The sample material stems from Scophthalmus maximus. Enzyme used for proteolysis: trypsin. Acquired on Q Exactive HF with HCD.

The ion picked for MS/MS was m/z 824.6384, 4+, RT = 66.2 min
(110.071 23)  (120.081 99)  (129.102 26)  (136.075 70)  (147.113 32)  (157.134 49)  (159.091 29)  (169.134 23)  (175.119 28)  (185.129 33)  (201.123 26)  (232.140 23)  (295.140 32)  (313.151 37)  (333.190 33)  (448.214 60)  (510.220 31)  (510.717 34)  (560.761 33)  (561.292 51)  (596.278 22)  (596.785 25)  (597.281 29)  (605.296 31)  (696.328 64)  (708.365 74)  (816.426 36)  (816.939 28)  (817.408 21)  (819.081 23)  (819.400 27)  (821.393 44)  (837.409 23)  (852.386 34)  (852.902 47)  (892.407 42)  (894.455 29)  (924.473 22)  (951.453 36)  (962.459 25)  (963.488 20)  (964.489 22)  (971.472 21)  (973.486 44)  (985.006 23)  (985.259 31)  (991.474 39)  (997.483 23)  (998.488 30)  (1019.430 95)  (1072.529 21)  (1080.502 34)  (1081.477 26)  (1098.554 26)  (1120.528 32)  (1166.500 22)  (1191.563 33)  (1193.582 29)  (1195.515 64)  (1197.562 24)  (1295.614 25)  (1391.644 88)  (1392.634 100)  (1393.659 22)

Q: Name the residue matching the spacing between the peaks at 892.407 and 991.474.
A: With a residue mass of 99.068, valine (V) matches the gap of 99.067.

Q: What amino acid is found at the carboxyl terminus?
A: Arginine, R.

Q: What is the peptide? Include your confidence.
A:
- FTEQVESAVEALSSNPSQPVDENEFIDASR, probability 99%

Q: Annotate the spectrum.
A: y1 175.119, y3 333.190, y4 448.214, y5 561.292, y6 708.365, y7 837.409, y8 951.453, y9 1080.502, y10 1195.515, y12^2 696.328, y15^2 852.386, b5 605.296, b8 892.407, b9 991.474, b10 1120.528, b11 1191.563, b13 1391.644, y7-H2O 819.400, y22-H2O^2 1193.582, PSQ-H2O internal 295.140, PSQ internal 313.151, imm. F 120.081

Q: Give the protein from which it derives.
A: Catenin alpha-1 (F2P81_007763, A0A6A4T5F9), residues 623 to 652; it is shared, with other genes numbering 1.

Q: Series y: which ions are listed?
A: y1, y3, y4, y5, y6, y7, y8, y9, y10, y12 and y15.

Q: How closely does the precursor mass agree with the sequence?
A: The calculated m/z comes out at 824.6364, for an error of +2.4 ppm.